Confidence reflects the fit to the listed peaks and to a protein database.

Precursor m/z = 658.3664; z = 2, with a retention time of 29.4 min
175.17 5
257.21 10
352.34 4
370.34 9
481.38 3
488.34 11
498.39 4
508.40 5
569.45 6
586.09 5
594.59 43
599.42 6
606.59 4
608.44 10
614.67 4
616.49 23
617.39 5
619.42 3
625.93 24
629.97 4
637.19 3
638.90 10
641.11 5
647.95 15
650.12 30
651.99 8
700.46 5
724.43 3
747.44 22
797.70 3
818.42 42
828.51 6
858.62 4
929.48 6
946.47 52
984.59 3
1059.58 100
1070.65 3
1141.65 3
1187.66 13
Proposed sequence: KKLQAMQGGQAR - 0.99
Calculated monoisotopic mass: 1314.7190 Da | Precursor error: -0.6 ppm | Backbone bonds with an ion: 9 of 11 | Source protein: V-type proton ATPase subunit G (ATP6V1G2, A0A6J0V1K6) | Species: Pogona vitticeps | Precursor neutral mass: 1314.718 Da
Assigned peaks: 175.17 (y1), 488.34 (y5), 616.49 (y6), 747.44 (y7), 818.42 (y8), 946.47 (y9), 1059.58 (y10), 1187.66 (y11), 594.59 (y11++), 257.21 (b2), 370.34 (b3), 498.39 (b4), 569.45 (b5), 700.46 (b6), 828.51 (b7), 1070.65 (b10), 1141.65 (b11), 599.42 (y6-NH3), 929.48 (y9-NH3), 352.34 (b3-H2O), 481.38 (b4-NH3), 617.39 (y6 isotope)

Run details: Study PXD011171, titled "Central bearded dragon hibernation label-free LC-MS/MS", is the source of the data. Taxonomy: Pogona vitticeps. Proteins were digested with trypsin. The peptides were measured on Orbitrap Fusion Lumos. Low-resolution MS/MS; allow 0.5 m/z on fragment masses.